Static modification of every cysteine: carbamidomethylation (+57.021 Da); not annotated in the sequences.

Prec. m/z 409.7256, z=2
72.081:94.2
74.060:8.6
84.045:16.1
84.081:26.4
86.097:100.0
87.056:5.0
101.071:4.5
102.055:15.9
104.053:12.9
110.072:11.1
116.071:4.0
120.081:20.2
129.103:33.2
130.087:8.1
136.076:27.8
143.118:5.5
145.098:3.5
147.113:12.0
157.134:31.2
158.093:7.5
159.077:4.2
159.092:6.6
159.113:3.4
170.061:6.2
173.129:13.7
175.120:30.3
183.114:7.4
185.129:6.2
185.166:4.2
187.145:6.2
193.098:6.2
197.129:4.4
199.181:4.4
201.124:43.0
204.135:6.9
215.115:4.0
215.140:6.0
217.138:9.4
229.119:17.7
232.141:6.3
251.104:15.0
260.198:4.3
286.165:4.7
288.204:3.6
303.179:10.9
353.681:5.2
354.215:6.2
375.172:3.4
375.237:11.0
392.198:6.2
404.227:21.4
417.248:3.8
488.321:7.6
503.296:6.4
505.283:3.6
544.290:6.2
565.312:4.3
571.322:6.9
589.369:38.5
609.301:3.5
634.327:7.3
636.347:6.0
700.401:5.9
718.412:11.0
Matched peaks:
m/z 147.113: y1 +K
m/z 204.135: y2 +G
m/z 392.198: y4 +GM
m/z 505.283: y5 +I
m/z 634.327: y6 +E
m/z 185.129: b2 +AI
m/z 129.103: y1-18
m/z 130.087: y1-17
m/z 375.172: y4-17
m/z 157.134: a2
m/z 84.045: E-18 immonium
m/z 84.081: K-17 immonium
m/z 86.097: L/I immonium
m/z 102.055: E immonium
m/z 104.053: M immonium
Top candidate: AIEIGMGK
Confidence: very likely
Modified residues: none; Molecular formula: C35H63N9O11S; Calculated monoisotopic mass: 817.4368 Da; Bonds covered: 5 of 7; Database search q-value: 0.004; Stretches of unproven order: A1-I2, G5-M6

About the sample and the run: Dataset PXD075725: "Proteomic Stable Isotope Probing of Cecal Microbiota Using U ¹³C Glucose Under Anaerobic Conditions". Sample conditions: organism: mouse cecal microbiota; treatment: 100% U-13C glucose labelling; medium: deoxygenated M9 medium with 0.3 g/L sodium thioglycolate; setting: anaerobic incubation. Proteins were cut into peptides with trypsin. Instrument: Orbitrap Fusion Lumos (fragmentation by HCD).